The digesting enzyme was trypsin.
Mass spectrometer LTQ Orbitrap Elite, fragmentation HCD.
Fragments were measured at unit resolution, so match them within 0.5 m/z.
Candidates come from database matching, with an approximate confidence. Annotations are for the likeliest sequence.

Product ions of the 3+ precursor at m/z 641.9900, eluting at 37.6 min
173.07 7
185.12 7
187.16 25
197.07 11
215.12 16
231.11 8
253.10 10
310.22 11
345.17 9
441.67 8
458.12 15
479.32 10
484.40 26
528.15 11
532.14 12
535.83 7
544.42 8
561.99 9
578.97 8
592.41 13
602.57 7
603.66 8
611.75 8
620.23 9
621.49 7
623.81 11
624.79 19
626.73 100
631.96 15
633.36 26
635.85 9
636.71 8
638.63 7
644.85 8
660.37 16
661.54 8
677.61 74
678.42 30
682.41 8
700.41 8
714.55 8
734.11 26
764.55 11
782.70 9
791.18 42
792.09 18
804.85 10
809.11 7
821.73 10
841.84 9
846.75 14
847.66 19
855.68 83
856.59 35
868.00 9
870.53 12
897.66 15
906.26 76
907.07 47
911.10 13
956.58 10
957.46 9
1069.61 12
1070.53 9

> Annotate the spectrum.
310.22 → y2 +YK
1069.61 → y9
677.61 → y12++ +GNL
734.11 → y13++ +I
791.18 → y14++ +N
855.68 → y15++ +E
906.26 → y16++ +T
215.12 → b2 +IT
458.12 → b4 +EN
479.32 → y3-NH3
197.07 → b2-H2O
187.16 → a2
1070.53 → y9 isotope

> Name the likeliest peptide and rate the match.
ITENIGNLSESGRGWYK
P(correct): 0.99

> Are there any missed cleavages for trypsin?
Yes, 1; the enzyme did not cut after R13.

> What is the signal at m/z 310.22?
m/z 310.22 is due to y2, that is, the last 2 residues (YK), charge 1+.